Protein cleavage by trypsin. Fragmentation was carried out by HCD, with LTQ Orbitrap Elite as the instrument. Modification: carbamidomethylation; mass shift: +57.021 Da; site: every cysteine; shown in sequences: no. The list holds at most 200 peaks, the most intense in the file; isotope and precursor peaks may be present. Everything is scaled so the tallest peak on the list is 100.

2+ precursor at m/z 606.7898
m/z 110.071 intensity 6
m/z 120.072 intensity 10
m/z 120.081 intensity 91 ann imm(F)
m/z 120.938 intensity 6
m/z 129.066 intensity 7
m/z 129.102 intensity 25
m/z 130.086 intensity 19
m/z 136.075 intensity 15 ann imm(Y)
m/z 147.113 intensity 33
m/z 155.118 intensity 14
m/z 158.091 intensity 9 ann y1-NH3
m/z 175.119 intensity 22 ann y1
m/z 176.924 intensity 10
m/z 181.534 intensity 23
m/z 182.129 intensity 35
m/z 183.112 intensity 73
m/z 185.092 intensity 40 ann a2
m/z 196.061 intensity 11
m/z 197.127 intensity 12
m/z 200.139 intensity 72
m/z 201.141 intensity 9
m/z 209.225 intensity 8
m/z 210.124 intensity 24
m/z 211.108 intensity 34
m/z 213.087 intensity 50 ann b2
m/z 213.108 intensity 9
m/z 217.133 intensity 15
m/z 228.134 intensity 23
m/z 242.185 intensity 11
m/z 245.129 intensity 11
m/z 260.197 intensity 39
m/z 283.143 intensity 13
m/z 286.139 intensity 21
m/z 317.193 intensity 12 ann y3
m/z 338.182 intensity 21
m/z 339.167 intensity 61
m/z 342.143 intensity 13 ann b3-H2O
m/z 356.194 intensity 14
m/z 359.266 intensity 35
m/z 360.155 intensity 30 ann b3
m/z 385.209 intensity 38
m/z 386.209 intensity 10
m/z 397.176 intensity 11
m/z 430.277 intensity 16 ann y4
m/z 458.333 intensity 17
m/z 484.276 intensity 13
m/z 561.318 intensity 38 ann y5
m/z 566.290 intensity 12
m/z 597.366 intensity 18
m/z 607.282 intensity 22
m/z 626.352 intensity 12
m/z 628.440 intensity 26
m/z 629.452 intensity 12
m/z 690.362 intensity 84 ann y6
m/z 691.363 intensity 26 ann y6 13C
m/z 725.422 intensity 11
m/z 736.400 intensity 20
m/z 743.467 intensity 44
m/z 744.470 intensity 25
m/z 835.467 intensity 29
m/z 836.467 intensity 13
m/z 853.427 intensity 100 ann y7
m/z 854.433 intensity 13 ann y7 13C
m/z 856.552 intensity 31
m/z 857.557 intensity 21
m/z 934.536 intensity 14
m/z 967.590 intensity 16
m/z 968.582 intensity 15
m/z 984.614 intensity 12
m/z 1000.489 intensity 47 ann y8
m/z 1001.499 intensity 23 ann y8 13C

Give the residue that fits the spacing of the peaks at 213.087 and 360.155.
Observed difference: 147.068. Matching residue: phenylalanine (F). Residue mass: 147.068.

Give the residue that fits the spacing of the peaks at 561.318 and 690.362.
A gap of 129.044 fits glutamate (E), residue mass 129.043.

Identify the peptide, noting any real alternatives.
DPFYEMLAAR (99%)
Likely interfering peptide: QVQIDGLVVLK [z=2] - 147.113 y1, 228.134 b2, 260.197 y2, 356.194 b3, 359.266 y3, 458.333 y4, 628.440 y6, 743.467 y7, 856.552 y8, 984.614 y9